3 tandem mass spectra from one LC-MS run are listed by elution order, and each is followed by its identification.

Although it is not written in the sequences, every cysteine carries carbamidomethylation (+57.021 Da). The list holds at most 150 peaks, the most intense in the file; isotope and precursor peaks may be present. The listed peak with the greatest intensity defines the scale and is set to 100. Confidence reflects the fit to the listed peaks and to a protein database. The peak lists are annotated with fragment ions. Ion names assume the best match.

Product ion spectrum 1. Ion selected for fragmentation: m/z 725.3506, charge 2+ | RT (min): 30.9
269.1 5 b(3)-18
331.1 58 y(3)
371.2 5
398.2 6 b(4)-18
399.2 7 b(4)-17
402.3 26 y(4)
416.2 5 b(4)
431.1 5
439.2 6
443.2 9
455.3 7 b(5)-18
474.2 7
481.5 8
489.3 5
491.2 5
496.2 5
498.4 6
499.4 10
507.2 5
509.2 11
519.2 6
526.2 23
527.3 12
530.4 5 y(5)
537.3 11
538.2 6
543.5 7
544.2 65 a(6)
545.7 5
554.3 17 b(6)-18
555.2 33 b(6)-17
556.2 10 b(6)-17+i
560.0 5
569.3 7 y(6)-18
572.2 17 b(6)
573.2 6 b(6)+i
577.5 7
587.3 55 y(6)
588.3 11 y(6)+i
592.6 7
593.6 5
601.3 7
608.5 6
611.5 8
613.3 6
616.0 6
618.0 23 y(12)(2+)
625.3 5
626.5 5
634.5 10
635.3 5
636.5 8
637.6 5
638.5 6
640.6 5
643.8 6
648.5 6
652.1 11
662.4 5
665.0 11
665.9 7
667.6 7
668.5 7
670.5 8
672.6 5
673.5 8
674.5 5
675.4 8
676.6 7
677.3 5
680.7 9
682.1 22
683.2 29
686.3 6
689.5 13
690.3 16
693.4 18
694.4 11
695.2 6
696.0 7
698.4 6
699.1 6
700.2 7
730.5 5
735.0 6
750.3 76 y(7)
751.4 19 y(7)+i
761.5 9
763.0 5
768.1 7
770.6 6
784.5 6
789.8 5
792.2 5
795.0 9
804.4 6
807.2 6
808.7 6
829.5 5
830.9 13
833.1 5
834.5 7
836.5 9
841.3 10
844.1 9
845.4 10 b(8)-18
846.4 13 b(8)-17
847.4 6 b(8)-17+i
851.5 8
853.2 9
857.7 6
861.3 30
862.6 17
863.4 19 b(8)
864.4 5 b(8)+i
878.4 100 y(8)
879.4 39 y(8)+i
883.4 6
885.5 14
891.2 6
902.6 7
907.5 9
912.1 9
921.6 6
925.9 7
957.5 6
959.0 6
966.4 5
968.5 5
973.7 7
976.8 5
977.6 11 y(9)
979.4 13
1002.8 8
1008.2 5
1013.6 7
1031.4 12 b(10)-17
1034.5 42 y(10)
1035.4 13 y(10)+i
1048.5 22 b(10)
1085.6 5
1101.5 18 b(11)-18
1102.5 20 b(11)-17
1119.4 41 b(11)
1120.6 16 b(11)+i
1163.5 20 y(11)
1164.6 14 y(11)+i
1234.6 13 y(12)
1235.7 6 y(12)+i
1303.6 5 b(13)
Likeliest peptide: TNAEGVQYGQAPSK
Match confidence: 0.99
Lower-ranked matches: none

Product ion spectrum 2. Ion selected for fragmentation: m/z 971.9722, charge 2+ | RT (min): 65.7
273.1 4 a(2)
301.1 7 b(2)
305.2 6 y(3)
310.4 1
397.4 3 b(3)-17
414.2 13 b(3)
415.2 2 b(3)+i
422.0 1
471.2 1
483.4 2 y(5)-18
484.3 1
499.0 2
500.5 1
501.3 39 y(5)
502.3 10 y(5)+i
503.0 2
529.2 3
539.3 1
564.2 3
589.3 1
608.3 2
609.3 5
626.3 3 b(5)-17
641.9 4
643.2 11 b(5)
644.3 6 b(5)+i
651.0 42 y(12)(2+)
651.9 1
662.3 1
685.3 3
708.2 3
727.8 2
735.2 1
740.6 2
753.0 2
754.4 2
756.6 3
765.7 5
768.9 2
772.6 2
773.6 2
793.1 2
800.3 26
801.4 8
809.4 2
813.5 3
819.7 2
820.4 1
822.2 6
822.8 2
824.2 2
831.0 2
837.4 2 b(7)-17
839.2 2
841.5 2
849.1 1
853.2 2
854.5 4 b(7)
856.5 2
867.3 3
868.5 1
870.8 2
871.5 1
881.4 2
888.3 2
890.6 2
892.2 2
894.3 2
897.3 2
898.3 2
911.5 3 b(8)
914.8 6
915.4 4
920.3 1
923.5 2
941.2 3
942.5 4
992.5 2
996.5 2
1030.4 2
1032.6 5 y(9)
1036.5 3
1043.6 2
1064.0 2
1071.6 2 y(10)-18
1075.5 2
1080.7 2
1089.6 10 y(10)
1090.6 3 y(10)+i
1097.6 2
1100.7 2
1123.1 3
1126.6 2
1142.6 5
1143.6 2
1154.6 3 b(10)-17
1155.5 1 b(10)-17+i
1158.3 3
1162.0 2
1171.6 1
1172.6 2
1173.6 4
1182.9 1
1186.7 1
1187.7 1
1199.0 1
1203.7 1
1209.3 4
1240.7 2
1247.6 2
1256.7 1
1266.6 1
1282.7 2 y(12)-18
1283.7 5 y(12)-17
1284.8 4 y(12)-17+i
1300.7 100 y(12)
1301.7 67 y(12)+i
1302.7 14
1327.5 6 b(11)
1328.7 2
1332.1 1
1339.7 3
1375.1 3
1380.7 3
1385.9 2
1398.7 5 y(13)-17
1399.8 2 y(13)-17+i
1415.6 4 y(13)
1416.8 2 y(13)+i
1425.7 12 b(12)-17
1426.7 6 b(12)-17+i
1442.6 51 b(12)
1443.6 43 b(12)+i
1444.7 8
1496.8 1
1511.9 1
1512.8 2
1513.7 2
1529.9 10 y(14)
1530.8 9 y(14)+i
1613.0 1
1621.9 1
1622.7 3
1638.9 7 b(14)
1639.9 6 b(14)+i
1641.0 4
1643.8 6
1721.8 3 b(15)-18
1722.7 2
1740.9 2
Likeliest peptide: NWINDPNGPYRDPVTGK
Match confidence: 0.99
Lower-ranked matches: none

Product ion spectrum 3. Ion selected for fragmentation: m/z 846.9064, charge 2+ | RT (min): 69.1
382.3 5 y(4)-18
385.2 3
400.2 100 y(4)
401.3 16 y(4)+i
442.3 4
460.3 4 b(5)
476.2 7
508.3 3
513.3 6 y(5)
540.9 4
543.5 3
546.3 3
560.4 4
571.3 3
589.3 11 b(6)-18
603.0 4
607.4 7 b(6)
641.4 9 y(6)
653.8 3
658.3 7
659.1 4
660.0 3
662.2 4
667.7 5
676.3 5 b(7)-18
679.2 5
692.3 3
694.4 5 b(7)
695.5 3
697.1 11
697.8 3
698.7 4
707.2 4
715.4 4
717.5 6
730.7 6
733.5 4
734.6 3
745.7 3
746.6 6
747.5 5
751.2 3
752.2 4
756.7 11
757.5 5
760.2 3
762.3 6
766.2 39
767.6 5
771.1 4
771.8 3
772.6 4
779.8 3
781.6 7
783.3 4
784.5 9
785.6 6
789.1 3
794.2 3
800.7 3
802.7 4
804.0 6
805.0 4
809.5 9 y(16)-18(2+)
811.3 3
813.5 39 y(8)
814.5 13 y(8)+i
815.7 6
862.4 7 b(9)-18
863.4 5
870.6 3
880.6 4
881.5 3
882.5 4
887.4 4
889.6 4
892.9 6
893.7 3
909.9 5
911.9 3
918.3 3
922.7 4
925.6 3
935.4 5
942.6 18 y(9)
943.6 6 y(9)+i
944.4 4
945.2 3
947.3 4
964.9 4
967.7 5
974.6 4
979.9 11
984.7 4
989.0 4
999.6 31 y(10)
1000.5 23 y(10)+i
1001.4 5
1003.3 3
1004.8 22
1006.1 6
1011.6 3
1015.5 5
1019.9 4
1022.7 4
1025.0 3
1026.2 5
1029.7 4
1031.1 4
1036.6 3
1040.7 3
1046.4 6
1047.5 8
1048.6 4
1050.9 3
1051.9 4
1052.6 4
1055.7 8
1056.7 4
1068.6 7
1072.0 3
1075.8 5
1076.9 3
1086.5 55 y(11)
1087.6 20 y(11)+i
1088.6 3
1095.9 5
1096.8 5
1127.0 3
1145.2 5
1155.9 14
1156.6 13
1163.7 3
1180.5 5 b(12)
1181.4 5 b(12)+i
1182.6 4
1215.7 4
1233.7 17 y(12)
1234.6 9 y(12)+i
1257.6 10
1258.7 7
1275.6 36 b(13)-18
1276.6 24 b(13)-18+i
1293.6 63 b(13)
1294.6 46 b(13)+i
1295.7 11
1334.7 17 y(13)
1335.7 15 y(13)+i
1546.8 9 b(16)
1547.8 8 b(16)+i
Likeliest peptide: GDSVTFSGEGDQIPGVK
Match confidence: 0.99
Lower-ranked matches: none

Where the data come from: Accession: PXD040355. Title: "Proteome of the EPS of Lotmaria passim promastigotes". The sample: organism: Lotmaria passim; material: extracellular polymeric substances with extracellular vesicles from promastigotes; time: late-log phase; extract: 100,000 x g ultracentrifugation pellet, in-gel trypsin digest. The proteins were cleaved with trypsin. Instrument: LTQ Orbitrap Velos (fragmentation by CID). MS2 resolution: low (0.5 m/z tolerance).